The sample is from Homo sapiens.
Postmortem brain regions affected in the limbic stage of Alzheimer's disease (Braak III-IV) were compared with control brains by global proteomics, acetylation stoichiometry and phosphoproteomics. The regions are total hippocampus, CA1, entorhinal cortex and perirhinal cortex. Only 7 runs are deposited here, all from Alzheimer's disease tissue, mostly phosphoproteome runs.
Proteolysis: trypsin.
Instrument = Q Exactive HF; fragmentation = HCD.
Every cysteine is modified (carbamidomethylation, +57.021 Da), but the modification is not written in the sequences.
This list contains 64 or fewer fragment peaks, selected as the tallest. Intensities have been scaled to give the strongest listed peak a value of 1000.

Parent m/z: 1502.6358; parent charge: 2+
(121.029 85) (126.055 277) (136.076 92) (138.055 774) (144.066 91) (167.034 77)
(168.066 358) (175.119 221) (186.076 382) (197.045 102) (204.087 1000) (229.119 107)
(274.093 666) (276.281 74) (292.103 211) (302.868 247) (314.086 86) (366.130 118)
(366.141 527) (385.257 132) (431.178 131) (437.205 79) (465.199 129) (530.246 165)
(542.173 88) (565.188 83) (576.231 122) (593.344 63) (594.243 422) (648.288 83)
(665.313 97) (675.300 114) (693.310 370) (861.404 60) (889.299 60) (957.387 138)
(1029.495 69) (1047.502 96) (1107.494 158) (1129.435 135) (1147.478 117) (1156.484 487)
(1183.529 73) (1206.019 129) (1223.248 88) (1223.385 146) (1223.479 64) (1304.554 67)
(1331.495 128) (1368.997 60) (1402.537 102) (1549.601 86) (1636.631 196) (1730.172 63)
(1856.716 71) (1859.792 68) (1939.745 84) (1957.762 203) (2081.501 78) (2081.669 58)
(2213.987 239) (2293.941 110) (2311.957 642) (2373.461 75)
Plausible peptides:
* YSDVEVPASVTGYSFASDGDSGTCS[Phospho]PLR - 85%
* YSDVEVPASVTGYSFASDGDSGT[Phospho]CSPLR - 5%
Too few site-determining ions to place the modification firmly.
Formula: C124H187N32O51PS
Calculated mass: 3003.2481 Da
Explained intensity: 47%
Bonds covered: 15 of 27
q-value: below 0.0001
Organism: Homo sapiens
Observed mass: 3003.257 Da
Fragment assignments for the leading candidate: 2311.957: y22; 1156.484: y22++; 594.243: b5; 693.310: b6; 2213.987: y22-H3PO4; 175.119: y1; 1957.762: y18; 1636.631: y15; 1107.494: y22-H3PO4++; 957.387: y8; 1129.435: y10; 385.257: y3; 431.178: internal SDVE; 1206.019: y23++; 465.199: b4; 1331.495: y12; 576.231: b5-H2O; 366.130: b3; 1147.478: y22-H2O++; 675.300: b6-H2O; 2293.941: y22-H2O; 229.119: internal VE; 1402.537: y13; 665.313: a6; 1047.502: b10; 136.076: immonium Y; 1549.601: y14; 1939.745: y18-H2O; 437.205: a4; 1856.716: y17; 1029.495: b10-H2O; 1859.792: y18-H3PO4; 1304.554: y13-H3PO4; 861.404: b8